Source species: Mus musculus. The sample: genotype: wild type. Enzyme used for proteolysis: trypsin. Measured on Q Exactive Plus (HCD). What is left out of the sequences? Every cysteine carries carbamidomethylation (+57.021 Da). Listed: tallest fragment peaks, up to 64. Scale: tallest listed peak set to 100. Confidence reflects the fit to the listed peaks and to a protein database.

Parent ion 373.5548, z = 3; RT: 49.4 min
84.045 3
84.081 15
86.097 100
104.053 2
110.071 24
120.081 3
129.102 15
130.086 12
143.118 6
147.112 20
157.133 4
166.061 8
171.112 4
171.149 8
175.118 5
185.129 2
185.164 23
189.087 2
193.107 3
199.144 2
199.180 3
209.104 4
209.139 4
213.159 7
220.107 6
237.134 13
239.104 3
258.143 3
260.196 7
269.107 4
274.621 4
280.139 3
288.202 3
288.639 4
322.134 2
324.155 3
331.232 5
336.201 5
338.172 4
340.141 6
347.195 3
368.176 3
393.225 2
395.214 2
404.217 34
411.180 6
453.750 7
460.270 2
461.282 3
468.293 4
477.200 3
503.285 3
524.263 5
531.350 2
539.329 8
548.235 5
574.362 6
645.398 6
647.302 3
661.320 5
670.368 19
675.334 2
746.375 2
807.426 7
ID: IVVHMAHALK
Match probability: 99%
Precursor mass error: -0.4 ppm
Intensity explained: 77%
Backbone bonds with an ion: 9 of 9
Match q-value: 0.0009
Protein match: Acetyl-CoA acetyltransferase, mitochondrial (Acat1, Q8QZT1)
Protein positions: 391-400
Protein's organism: Mus musculus
Precursor neutral mass: 1117.643 Da
Order taken from the database: none
Marked peaks:
y(1) +K: 147.11
y(2) +L: 260.20
y(3) +A: 331.23
y(4) +H: 468.29
y(5) +A: 539.33
y(6) +M: 670.37
y(7) +H: 807.43
y(7)(2+): 404.22
y(8)(2+) +V: 453.75
y(9)(2+) +V: 503.29
b(2) +IV: 213.16
y(1)-H2O: 129.10
y(1)-NH3: 130.09
a(2): 185.16
internal AL-CO: 157.13
internal VV-CO: 171.15
internal AL: 185.13
internal VV: 199.14
internal AH: 209.10
internal VH-CO: 209.14
internal VH: 237.13
internal HM: 269.11
internal AHA: 280.14
internal VVH: 336.20
internal HMA: 340.14
internal VHM: 368.18
internal AHAL: 393.23
internal MAHA: 411.18
internal HMAH: 477.20
immonium K-NH3: 84.08
immonium L/I: 86.10
immonium M: 104.05
immonium H: 110.07